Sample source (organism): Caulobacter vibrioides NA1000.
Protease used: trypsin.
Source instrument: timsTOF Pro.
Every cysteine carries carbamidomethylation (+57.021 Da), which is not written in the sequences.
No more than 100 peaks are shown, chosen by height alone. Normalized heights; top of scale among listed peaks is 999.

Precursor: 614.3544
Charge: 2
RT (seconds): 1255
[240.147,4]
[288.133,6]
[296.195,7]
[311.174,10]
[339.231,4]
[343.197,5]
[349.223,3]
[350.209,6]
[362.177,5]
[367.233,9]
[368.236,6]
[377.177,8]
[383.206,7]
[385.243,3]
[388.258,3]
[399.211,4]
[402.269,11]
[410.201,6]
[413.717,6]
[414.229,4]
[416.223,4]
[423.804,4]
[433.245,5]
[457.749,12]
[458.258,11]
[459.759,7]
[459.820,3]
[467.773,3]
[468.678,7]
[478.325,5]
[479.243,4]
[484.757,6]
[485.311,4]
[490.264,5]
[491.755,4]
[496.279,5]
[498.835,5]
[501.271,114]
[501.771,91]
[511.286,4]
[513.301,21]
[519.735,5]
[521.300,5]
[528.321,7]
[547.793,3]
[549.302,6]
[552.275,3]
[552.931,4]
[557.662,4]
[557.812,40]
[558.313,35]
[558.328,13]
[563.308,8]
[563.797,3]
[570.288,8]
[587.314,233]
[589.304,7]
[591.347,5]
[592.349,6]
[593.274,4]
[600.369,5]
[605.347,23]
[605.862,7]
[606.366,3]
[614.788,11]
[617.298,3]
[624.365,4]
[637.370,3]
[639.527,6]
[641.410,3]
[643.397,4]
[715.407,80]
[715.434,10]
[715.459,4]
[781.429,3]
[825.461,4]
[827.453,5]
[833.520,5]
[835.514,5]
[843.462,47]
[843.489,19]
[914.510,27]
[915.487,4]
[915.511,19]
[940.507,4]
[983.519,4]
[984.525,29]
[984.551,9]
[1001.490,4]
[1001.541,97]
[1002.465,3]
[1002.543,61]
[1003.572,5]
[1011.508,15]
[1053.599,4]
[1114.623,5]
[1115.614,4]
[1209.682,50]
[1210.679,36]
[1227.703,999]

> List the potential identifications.
LLSAQKPLSDR
Conf.: very high

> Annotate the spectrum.
296.195 (b3-H2O), 367.233 (b4-H2O), 377.177 (y3), 385.243 (b4), 490.264 (y4), 496.279 (b5-NH3), 501.271 (y9^2), 501.771 (y9^2 isotope), 513.301 (b5), 549.302 (y10-NH3^2), 557.812 (y10^2), 558.313 (y10^2 isotope), 570.288 (y5-NH3), 587.314 (y5), 605.347 (precursor-H2O^2), 624.365 (b6-NH3), 715.407 (y6), 825.461 (y7-H2O), 833.520 (b8-H2O), 843.462 (y7), 914.510 (y8), 915.511 (y8 isotope), 983.519 (y9-H2O), 1001.541 (y9), 1002.543 (y9 isotope), 1053.599 (b10), 1114.623 (y10), 1227.703 (precursor)

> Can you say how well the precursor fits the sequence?
The calculated m/z is 614.3564, so the error is -3.3 ppm.